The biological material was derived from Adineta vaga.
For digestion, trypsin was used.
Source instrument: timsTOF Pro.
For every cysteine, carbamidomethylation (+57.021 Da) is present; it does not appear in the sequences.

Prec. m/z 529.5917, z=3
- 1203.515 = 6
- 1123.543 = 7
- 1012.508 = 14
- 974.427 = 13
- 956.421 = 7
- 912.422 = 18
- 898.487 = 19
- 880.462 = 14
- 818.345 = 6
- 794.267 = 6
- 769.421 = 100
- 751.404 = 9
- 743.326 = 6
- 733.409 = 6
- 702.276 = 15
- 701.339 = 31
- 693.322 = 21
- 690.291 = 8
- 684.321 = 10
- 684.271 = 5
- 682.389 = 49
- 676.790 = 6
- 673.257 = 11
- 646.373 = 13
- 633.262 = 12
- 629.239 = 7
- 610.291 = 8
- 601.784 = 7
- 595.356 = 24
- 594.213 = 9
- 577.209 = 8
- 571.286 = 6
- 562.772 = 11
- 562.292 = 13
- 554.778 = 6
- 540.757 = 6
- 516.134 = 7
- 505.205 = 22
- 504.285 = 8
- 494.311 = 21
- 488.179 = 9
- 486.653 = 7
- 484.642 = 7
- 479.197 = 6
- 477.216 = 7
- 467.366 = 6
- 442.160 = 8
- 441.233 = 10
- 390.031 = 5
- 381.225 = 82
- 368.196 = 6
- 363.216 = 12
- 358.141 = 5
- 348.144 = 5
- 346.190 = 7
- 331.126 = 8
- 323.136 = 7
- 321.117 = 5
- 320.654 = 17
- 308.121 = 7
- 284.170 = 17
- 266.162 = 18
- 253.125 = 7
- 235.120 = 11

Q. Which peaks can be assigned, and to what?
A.
| m/z | ion |
|---|---|
| 235.12 | int. PH |
| 266.16 | y2-H2O |
| 284.17 | y2 |
| 331.13 | int. DQS |
| 363.22 | y3-H2O |
| 381.23 | y3 |
| 494.31 | y4 |
| 505.21 | int. FNQD |
| 595.36 | y5 |
| 673.26 | b6-NH3 |
| 682.39 | y6 |
| 690.29 | b6 |
| 701.34 | y12^2 |
| 751.40 | y7-H2O |
| 769.42 | y7 |
| 818.35 | b7 |
| 880.46 | y8-NH3 |
| 1012.51 | y9 |
| 1123.54 | y10-NH3 |

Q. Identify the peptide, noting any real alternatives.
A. GQFNQDQSSTLPHK
Probability correct: 0.99